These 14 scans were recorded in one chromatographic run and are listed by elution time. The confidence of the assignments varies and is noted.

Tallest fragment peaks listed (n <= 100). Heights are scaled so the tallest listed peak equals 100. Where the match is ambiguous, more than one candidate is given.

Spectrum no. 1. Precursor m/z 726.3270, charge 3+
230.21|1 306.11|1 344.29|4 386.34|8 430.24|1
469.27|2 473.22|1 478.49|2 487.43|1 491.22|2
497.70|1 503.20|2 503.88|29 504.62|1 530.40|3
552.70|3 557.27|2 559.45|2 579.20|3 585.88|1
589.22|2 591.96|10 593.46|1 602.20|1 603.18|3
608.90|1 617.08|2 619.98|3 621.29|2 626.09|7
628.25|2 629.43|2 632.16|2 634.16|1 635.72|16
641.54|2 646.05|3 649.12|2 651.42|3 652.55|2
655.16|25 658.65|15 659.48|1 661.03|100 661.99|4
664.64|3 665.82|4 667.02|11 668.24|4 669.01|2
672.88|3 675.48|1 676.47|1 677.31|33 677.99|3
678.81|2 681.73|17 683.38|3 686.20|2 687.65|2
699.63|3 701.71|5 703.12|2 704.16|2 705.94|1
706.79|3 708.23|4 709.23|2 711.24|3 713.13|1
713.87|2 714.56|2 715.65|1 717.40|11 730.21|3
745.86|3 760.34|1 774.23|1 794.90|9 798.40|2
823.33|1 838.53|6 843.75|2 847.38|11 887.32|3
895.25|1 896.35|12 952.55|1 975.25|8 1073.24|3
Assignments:
386.34	b1
503.88	b5-98^2
617.08	b7-98^2
635.72	b12^3
665.82	b7^2
681.73	b8-98^2
745.86	b9-98^2
794.90	b9^2
838.53	b11-98^2
847.38	y7 or y13-98^2
896.35	y13^2
1073.24	y9
Candidate sequences: {"(+229.16)-RPPK(+229.16)S(+79.97)PEEEGQMSS(+79.97)": "uncertain", "(+229.16)-RPPK(+229.16)S(+79.97)PEEEGQMS(+79.97)S": "uncertain"}

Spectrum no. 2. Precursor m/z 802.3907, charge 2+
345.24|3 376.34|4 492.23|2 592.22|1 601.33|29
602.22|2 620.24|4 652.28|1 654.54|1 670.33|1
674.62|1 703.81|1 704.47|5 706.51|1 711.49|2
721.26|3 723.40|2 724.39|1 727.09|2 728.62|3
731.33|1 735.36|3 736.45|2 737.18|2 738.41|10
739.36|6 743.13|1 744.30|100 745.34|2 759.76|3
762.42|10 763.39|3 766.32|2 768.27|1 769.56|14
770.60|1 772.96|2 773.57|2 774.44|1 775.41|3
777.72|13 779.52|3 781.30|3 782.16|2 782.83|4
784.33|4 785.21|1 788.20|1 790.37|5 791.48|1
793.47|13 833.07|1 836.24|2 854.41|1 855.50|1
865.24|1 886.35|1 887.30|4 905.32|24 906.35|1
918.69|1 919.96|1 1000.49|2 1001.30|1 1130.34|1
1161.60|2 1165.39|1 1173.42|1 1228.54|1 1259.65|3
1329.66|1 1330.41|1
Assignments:
345.24	b1
376.34	y1
492.23	b2
601.33	y3
602.22	y3 13C
620.24	b3
793.47	prec-18^2
905.32	b6-98
906.35	b6-98 13C
1161.60	y8-98
1259.65	y8
Candidate sequences: {"(+229.16)-DFQESS(+79.97)PQK(+229.16)": "secure"}
Theoretical neutral mass: 1602.7696 Da; Precursor error: -1.7 ppm; Bond coverage: 5 of 8; Order taken from the database: E4-S6, P7-Q8

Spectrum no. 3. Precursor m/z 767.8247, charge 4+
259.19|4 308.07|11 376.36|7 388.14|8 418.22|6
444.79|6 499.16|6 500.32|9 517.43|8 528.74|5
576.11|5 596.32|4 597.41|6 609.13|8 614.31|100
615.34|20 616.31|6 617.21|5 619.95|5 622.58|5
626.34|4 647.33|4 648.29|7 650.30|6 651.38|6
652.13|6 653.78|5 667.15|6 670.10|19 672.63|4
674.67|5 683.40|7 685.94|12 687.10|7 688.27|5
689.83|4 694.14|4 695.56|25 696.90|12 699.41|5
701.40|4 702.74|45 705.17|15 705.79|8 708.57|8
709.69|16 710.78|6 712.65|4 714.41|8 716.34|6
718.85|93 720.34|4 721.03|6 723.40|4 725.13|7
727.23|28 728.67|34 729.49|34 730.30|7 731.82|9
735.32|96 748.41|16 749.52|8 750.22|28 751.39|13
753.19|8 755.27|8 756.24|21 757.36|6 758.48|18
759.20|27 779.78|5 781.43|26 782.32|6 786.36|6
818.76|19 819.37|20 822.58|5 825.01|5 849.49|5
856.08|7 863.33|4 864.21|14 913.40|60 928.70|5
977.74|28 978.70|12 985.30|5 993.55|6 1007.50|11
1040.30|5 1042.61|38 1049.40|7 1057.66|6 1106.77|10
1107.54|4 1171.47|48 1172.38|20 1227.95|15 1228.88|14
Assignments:
418.22	y3
500.32	y4-17
596.32	y5-18
614.31	y5
615.34	y5 13C
647.33	b4
727.23	y6
748.41	b5
749.52	b5 13C
864.21	b12^2 or b13-98^2
913.40	b13^2
977.74	b14^2
993.55	b15-98^2
1042.61	b15^2
1106.77	b16^2
1171.47	b17^2
1227.95	b18^2 or b19-98^2
Candidate sequences: {"(+229.16)-SQTTTERDS(+79.97)DT(+79.97)DVEEEELPVENR": "uncertain", "(+229.16)-SQTTT(+79.97)ERDS(+79.97)DTDVEEEELPVENR": "outside chance", "(+229.16)-SQTTT(+79.97)ERDSDT(+79.97)DVEEEELPVENR": "outside chance"}

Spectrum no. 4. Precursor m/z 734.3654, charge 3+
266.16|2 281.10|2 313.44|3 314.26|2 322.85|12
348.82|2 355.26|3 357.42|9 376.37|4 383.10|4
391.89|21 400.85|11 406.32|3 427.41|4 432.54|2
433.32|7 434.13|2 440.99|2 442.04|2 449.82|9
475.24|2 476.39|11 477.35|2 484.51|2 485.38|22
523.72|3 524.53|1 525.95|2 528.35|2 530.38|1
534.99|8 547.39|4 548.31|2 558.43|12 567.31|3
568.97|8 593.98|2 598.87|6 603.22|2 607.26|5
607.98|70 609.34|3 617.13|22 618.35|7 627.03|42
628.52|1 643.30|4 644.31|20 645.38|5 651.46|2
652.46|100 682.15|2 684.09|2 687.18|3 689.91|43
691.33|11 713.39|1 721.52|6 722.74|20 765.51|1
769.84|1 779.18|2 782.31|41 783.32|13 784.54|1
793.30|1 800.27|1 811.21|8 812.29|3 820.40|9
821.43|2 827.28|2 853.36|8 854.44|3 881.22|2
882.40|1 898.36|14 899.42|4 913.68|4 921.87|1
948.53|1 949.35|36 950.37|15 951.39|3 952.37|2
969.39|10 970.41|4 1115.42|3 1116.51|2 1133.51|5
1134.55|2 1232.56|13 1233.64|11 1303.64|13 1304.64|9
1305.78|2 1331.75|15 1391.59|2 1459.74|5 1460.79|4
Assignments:
322.85	y4^2
357.42	y5-98^2
400.85	y6-98^2
406.32	y5^2
433.32	y2
434.13	y2 13C
449.82	y6^2
485.38	y7^2
534.99	y8^2
547.39	y3
548.31	y3 13C
558.43	b8-18^2
567.31	b8^2
607.98	b9-18^2
617.13	b9^2
627.03	y10^2
643.30	b10-18^2
644.31	y4
645.38	y4 13C
652.46	b10^2
691.33	b4
713.39	y5-98
811.21	y5
812.29	y5 13C
820.40	b5
821.43	b5 13C
898.36	y6
899.42	y6 13C
949.35	b6
950.37	b6 13C
969.39	y7
1133.51	b8
1134.55	b8 13C
1232.56	b9
1233.64	b9 13C
1303.64	b10
1304.64	b10 13C
1459.74	b12-98
1460.79	b12-98 13C
Candidate sequences: {"(+229.16)-VQAYEEPSVASS(+79.97)PNGK(+229.16)": "secure"}
Theoretical neutral mass: 2200.0819 Da; Precursor error: -3.4 ppm; Bond coverage: 10 of 15; Order taken from the database: V1-Y4, P7-S8, G15-K16

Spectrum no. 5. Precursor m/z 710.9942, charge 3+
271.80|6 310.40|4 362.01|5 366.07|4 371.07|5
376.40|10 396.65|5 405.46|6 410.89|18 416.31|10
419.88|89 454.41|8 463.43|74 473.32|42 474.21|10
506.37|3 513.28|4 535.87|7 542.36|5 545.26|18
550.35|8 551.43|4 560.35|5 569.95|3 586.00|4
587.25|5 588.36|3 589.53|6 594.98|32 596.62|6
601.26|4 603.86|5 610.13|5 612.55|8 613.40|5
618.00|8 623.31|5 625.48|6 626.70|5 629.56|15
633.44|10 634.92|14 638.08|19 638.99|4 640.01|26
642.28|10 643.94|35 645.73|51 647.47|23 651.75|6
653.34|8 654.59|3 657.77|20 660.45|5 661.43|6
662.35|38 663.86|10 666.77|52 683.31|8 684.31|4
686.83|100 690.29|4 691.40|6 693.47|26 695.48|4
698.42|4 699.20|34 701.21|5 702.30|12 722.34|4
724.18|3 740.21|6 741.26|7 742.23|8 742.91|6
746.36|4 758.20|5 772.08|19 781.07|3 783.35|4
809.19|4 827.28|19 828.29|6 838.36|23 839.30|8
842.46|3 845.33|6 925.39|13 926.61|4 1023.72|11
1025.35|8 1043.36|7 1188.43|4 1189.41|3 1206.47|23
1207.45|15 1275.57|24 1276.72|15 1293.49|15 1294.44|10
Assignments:
419.88	y5^2
463.43	y6^2
473.32	y2
474.21	y2 13C
542.36	y3-98
545.26	y7^2
634.92	y9-18^2
643.94	y9^2
647.47	b9^2
686.83	b10-18^2
746.36	b11^2
758.20	b4
827.28	b5-18
828.29	b5-18 13C
838.36	y5
839.30	y5 13C
845.33	b5
925.39	y6
1025.35	b7-18
1043.36	b7
1206.47	b8
1207.45	b8 13C
1275.57	y10-98 or b9-18
1293.49	b9
1294.44	b9 13C
Candidate sequences: {"(+229.16)-Y(+79.97)SPTSPTYSPTS(+79.97)PK(+229.16)": "favoured", "(+229.16)-YS(+79.97)PTSPTYSPTS(+79.97)PK(+229.16)": "outside chance"}

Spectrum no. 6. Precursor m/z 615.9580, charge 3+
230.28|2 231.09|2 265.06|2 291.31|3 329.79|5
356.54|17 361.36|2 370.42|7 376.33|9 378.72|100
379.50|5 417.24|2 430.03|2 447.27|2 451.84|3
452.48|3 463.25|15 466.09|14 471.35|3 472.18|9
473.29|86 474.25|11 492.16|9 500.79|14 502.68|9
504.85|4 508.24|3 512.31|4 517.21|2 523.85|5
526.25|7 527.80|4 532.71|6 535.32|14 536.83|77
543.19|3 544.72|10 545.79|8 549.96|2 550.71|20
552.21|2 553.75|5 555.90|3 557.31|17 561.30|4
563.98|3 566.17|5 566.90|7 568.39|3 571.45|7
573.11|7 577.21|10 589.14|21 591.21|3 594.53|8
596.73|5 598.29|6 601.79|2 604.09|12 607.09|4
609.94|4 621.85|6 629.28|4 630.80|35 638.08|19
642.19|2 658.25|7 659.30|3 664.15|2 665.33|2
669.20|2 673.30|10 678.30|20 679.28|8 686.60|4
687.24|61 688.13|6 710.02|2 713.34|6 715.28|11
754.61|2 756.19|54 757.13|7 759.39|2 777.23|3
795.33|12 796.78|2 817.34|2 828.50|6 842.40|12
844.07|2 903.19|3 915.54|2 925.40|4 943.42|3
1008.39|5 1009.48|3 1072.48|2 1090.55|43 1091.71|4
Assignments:
378.72	y6^2
463.25	b6-18^2
471.35	b2
472.18	b6^2
492.16	y4
502.68	y8^2
536.83	b7-18^2
561.30	y5-98
658.25	y6-98
678.30	b9^2
713.34	b4
756.19	y6
757.13	y6 13C
842.40	b5
903.19	y7
943.42	b6
1090.55	b7
1091.71	b7 13C
Candidate sequences: {"(+229.16)-LQLEETM(+15.99)PS(+79.97)PYGR": "secure"}
Theoretical neutral mass: 1844.8583 Da; Precursor error: -3.3 ppm; Bond coverage: 6 of 12; Order taken from the database: L1-Q2, L3-E4, P8-S9, P10-R13

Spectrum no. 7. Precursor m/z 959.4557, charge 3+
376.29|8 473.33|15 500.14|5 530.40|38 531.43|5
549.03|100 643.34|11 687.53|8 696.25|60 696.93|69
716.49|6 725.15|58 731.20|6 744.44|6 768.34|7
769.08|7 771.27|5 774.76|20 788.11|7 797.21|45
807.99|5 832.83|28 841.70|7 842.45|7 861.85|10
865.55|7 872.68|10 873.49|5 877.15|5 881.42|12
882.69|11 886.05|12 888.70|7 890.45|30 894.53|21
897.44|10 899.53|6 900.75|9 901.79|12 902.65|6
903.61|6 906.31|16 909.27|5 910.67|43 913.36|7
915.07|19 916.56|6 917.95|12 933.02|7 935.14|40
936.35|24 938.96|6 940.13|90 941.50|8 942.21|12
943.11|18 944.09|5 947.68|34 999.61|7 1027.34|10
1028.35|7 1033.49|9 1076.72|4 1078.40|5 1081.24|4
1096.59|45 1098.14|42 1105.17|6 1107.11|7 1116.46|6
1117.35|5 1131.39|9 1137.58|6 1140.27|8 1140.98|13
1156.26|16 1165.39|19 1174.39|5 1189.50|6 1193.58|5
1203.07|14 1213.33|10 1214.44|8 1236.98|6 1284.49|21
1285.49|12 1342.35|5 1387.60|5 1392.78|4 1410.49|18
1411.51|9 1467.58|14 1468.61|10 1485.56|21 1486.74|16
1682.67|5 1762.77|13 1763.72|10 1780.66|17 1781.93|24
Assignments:
376.29	y1
473.33	y2
530.40	y3
531.43	y3 13C
549.03	y9^2
643.34	y4
696.25	y12^2
725.15	y13^2
731.20	b4
744.44	y5
768.34	y14^2
797.21	y15^2
832.83	y16^2
890.45	y17^2 or b16-98^2
916.56	y18-18^2
999.61	y8
1027.34	b6
1028.35	b6 13C
1096.59	y9
1137.58	y21^2
1213.33	b8
1214.44	b8 13C
1284.49	b9
1285.49	b9 13C
1387.60	b12-98
1410.49	b11-18
1485.56	b12
1486.74	b12 13C
1682.67	b15-98
1780.66	b15
Candidate sequences: {"(+229.16)-DEEQS(+79.97)EADAGSGPPTPGPTTLGPK(+229.16)": "secure"}
Theoretical neutral mass: 2875.3530 Da; Precursor error: -2.7 ppm; Bond coverage: 15 of 23; Order taken from the database: D1-E3, S5-E6, A7-D8, P13-T15, G17-T19

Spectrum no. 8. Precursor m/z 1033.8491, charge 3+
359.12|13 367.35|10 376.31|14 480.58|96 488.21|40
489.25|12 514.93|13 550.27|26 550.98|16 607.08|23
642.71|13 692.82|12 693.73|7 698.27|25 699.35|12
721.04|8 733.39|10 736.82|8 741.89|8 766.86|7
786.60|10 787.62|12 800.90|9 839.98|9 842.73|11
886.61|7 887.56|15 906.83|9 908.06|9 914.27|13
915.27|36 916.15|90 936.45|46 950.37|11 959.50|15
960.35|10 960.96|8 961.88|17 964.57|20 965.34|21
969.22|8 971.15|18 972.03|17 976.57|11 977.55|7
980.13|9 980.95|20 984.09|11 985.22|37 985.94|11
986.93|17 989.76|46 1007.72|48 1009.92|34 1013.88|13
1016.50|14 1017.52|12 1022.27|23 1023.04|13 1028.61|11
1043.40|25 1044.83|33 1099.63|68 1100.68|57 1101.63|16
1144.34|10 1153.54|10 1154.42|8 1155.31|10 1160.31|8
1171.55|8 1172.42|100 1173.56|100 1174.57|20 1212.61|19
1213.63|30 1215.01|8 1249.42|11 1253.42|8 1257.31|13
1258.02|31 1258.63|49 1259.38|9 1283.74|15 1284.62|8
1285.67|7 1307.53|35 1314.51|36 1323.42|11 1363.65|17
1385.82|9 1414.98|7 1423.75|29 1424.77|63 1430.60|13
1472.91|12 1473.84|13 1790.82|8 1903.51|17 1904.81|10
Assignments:
359.12	b1
367.35	y2^2
376.31	y1
480.58	y4^2
488.21	b2
489.25	b2 13C
514.93	y5-98^2
550.27	y6-98^2
698.27	b4
699.35	b4 13C
733.39	y2
741.89	y9^2
914.27	b6
916.15	y12^2
959.50	y4
960.35	y4 13C
964.57	y13^2
980.13	y14-98^2
1022.27	b17-98^2
1028.61	y5-98
1043.40	b7
1099.63	y6-98
1100.68	y6-98 13C
1172.42	b8
1212.61	y7-98
1258.02	y18^2
1283.74	y8-98
1284.62	y8-98 13C
1363.65	y8-18
Candidate sequences: {"(+229.16)-EEPLSEEEPC(+57.02)TSTAIAS(+79.97)PEK(+229.16)K(+229.16)": "probable"}
Theoretical neutral mass: 3098.5339 Da; Precursor error: -2.7 ppm; Bond coverage: 12 of 20; Order taken from the database: S5-E6, C10-S12, T13-S17, P18-E19

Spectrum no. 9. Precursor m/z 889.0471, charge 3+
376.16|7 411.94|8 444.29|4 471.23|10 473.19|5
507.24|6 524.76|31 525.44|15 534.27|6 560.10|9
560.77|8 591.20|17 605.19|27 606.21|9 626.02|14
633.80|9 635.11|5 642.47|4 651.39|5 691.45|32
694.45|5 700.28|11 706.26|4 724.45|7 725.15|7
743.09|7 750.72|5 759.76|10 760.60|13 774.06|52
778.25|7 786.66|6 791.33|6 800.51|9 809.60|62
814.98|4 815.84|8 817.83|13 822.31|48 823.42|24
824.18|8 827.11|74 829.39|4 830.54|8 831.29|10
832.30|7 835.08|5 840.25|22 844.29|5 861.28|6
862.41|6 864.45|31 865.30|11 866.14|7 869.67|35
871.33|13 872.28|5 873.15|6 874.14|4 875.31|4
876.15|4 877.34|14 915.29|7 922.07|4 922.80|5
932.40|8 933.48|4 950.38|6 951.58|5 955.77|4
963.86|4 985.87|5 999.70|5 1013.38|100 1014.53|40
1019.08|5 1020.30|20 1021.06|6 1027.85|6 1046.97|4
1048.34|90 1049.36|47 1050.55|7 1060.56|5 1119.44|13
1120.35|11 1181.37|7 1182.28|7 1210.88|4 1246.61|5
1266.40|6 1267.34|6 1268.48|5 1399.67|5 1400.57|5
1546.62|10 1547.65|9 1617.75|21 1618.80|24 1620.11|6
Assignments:
411.94	y8^2
471.23	y5
524.76	y10^2
560.10	y11^2
591.20	b9^2
633.80	y12^2
651.39	b11-98^2
691.45	b11-18^2
700.28	b11^2
724.45	y8-98
760.60	b13-98^2
774.06	b12^2
800.51	b13-18^2
809.60	b13^2
817.83	y16-18^2
822.31	y8
823.42	y8 13C
827.11	y16^2
922.07	b16-98^2
950.38	y10-98
1013.38	b7
1048.34	y10
1049.36	y10 13C
1119.44	y11
1120.35	y11 13C
1399.67	b11
1400.57	b11 13C
1546.62	b12
1547.65	b12 13C
1617.75	b13
1618.80	b13 13C
Candidate sequences: {"(+229.16)-SAM(+15.99)DS(+79.97)PVPASMFAPEPSS(+79.97)PGAAR": "favoured", "(+229.16)-SAM(+15.99)DS(+79.97)PVPASMFAPEPS(+79.97)SPGAAR": "outside chance", "(+229.16)-S(+79.97)AM(+15.99)DSPVPASMFAPEPSS(+79.97)PGAAR": "outside chance"}

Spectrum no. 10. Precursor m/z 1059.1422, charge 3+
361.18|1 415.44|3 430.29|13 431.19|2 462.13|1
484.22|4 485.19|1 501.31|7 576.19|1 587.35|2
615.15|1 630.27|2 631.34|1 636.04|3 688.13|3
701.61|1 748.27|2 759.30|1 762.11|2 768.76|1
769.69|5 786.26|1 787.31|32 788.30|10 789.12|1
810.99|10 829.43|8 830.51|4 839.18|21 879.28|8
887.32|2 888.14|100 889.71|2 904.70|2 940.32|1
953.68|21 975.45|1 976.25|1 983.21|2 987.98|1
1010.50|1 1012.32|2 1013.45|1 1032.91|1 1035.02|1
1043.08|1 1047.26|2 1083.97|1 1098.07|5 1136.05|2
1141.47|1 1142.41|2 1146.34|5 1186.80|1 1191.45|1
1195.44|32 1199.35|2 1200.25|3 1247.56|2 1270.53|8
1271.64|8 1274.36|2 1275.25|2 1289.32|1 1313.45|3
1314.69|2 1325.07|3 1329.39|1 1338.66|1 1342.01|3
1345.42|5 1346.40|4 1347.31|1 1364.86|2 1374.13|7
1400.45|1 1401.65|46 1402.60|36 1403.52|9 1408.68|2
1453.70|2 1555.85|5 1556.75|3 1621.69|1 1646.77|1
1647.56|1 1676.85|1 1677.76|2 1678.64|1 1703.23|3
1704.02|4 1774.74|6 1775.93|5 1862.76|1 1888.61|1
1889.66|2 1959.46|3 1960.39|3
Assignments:
430.29	y4 or a2
484.22	y5-17
485.19	y5-17 13C
501.31	y5
587.35	b3
630.27	y6
631.34	y6 13C
787.31	b5
788.30	b5 13C
810.99	y15^2
839.18	y17-98^2 or y16^2
888.14	y17^2
904.70	y18-98^2
953.68	y18^2
983.21	y9
1195.44	y22^2
1199.35	y11
1200.25	b20-18^2
1270.53	b9
1271.64	b9 13C
1313.45	y12
1401.65	b10
1402.60	b10 13C
1555.85	b12
1556.75	b12 13C
1677.76	y16
1678.64	y16 13C
1774.74	y17
1775.93	y17 13C
Candidate sequences: {"(+229.16)-MPETVPQEEMPGPPLNSES(+79.97)GEEAPTGR": "favoured", "(+229.16)-MPETVPQEEMPGPPLNS(+79.97)ESGEEAPTGR": "outside chance"}

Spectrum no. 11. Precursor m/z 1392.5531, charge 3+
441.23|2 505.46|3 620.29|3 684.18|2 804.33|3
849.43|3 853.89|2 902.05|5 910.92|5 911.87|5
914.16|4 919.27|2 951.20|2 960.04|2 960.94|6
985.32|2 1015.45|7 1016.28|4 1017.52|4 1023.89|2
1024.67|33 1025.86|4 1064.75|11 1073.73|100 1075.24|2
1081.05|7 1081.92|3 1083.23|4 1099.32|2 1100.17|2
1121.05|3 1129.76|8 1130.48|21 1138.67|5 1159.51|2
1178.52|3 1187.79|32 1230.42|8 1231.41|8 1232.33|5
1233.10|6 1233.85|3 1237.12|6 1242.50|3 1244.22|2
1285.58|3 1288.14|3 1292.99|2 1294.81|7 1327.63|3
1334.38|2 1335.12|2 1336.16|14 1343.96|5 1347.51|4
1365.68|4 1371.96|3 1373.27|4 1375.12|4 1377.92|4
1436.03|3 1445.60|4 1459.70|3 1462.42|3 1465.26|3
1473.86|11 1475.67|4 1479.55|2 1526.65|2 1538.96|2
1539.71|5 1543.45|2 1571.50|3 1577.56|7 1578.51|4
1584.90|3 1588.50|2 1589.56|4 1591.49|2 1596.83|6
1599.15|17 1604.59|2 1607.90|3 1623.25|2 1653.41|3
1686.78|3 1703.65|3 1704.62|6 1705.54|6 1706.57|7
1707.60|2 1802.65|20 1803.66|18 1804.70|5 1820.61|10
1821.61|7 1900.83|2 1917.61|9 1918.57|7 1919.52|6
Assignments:
620.29	y3
919.27	y6-98
985.32	b6
1024.67	y16^2 or y17-98^2
1073.73	y17^2
1081.05	y18-98^2
1099.32	b7
1129.76	y18^2
1187.79	y19^2
1230.42	b8
1237.12	y20^2
1347.51	y9
1462.42	y10
1473.86	y25^2
1479.55	y11-98
1577.56	y11
1578.51	y11 13C
1588.50	b12
1703.65	b13
1802.65	b14
1803.66	b14 13C
1820.61	y14
1917.61	b15
1918.57	b15 13C
Candidate sequences: {"(+229.16)-FSEM(+15.99)MNNMGGDEDVDLPEVDGADDDSQDS(+79.97)DDEK(+229.16)": "uncertain", "(+229.16)-FSEMM(+15.99)NNMGGDEDVDLPEVDGADDDSQDS(+79.97)DDEK(+229.16)": "uncertain"}

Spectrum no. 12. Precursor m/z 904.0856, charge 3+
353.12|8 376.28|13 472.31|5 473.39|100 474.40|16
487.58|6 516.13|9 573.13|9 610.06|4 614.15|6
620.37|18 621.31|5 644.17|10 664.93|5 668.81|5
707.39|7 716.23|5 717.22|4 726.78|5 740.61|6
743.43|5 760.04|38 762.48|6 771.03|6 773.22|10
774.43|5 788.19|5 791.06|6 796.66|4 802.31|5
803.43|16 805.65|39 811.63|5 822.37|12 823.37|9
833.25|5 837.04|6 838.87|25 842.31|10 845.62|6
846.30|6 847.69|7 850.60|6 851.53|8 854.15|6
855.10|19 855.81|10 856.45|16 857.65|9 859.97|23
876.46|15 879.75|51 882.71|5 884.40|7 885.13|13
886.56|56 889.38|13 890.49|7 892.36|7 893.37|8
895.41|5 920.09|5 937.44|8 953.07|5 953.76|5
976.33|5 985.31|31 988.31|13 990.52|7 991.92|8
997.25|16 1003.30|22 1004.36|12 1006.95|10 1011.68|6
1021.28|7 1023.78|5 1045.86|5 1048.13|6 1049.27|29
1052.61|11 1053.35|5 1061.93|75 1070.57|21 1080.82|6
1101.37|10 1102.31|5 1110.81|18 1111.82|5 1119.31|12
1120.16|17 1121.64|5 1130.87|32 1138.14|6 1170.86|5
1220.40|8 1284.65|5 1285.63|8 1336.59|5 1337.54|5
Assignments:
353.12	b3-98
376.28	y1
473.39	y2
474.40	y2 13C
516.13	b4-98
573.13	b5-98
614.15	b4
620.37	y3
621.31	y3 13C
644.17	b6-98
664.93	y11^2
707.39	y4
773.22	b7-98
805.65	y14^2
822.37	y5
856.45	y15^2
876.46	y6-17
893.37	y6
985.31	y17^2
997.25	b20-98^2
1049.27	y19^2
1070.57	b21-98^2
1101.37	b9
1102.31	b9 13C
1119.31	b22-98^2 or b21^2
1130.87	y20^2
1284.65	b12-98
Candidate sequences: {"(+42.01)-S(+79.97)LQYGAEETPLAGSYGAADSFPK(+229.16)": "probable", "(+42.01)-SLQYGAEET(+79.97)PLAGSYGAADSFPK(+229.16)": "outside chance"}
Theoretical neutral mass: 2709.2414 Da; Precursor error: -2.4 ppm; Bond coverage: 12 of 22; Order taken from the database: S1-Q3, G5-A6, P10-A12, G13-A17

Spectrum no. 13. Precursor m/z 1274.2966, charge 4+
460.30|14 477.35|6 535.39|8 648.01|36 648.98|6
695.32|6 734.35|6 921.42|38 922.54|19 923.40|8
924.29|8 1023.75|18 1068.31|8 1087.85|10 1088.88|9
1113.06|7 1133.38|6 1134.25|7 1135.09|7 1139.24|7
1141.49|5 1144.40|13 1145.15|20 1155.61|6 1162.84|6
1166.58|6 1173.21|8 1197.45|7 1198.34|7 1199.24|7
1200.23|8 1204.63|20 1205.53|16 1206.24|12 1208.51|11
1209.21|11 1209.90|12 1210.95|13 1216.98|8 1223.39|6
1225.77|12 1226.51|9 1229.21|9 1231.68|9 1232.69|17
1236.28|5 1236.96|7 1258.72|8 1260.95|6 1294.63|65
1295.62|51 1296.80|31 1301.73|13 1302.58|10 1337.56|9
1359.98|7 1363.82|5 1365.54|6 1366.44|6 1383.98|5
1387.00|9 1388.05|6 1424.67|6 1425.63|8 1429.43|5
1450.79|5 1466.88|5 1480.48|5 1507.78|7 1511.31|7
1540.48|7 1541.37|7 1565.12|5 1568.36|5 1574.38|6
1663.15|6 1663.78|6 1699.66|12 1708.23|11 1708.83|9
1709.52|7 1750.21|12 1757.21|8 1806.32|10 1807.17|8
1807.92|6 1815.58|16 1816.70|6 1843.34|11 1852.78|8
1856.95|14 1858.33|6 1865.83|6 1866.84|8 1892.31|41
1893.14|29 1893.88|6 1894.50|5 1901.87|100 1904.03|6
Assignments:
460.30	b2 or y2-17
477.35	y2
648.01	y9^2
921.42	y6
922.54	y6 13C
1023.75	b16^2
1087.85	b17^2
1144.40	b18^2
1198.34	y20-98^2
1204.63	b9
1205.53	b9 13C
1208.51	b19^2
1294.63	y9
1295.62	y9 13C
1301.73	b20^2
1466.88	y11
1699.66	b13-17
1709.52	b28-98^2
1852.78	y15
Candidate sequences: {"(+229.16)-DDPPTHSQPDS(+79.97)DDEAEEIQWS(+79.97)DDENTATLTAPEFPEFATK(+229.16)": "outside chance", "(+229.16)-DDPPTHS(+79.97)QPDSDDEAEEIQWS(+79.97)DDENTATLTAPEFPEFATK(+229.16)": "outside chance", "(+229.16)-DDPPT(+79.97)HSQPDSDDEAEEIQWS(+79.97)DDENTATLTAPEFPEFATK(+229.16)": "outside chance", "(+229.16)-DDPPTHSQPDS(+79.97)DDEAEEIQWSDDENT(+79.97)ATLTAPEFPEFATK(+229.16)": "outside chance"}

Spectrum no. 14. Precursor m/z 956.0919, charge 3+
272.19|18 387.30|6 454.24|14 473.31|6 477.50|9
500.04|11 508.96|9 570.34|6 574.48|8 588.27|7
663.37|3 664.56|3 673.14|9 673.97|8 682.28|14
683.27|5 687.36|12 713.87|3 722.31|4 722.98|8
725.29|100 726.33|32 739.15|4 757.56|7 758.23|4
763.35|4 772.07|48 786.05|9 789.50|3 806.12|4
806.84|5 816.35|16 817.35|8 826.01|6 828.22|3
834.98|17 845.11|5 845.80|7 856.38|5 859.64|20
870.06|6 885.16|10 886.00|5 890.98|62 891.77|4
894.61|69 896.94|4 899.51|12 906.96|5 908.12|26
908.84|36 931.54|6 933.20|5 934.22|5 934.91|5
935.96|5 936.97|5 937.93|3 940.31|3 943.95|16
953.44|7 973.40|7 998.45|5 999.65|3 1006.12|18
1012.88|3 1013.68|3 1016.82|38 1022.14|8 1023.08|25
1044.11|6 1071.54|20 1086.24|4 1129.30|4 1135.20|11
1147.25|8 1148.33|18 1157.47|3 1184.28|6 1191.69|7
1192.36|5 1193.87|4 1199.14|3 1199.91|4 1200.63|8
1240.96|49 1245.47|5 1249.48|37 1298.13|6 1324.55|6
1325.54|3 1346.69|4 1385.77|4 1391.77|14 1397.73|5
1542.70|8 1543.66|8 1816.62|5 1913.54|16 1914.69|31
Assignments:
272.19	y2
387.30	y3
477.50	y8^2
500.04	y4
508.96	b7^2
574.48	b8^2
588.27	b3
687.36	b4
722.98	b11-98^2
725.29	y6
726.33	y6 13C
772.07	b11^2
816.35	b5
817.35	b5 13C
834.98	b13-98^2
856.38	y7
899.51	b6-18
908.84	b14-98^2
953.44	y8
998.45	b7-18
999.65	b7-18 13C
1006.12	b15^2
1016.82	y17-18^2 or b7
1022.14	b16-98^2
1071.54	b16^2
1135.20	b18-98^2
1157.47	y10
1191.69	b19-98^2
1240.96	b19^2
1249.48	b20-98^2
1324.55	y11
1346.69	b21^2
1542.70	b11
1543.66	b11 13C
1913.54	b14
Candidate sequences: {"(+229.16)-QTEVETVMS(+79.97)EVS(+79.97)GFPMPQLDPR": "secure"}
Theoretical neutral mass: 2865.2570 Da; Precursor error: -1.1 ppm; Bond coverage: 14 of 21; Order taken from the database: Q1-E3, T6-V7, S9-V11, G13-F14, P17-Q18

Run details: Species sampled: Homo sapiens. Recorded for this sample: strain: HEK293T; material: cells; extract: phosphopeptide enrichment (Fe-NTA); fraction: 4. The proteins were cleaved with trypsin. Data were collected with CID fragmentation on Orbitrap Fusion Lumos. MS2 resolution: low (0.5 m/z tolerance).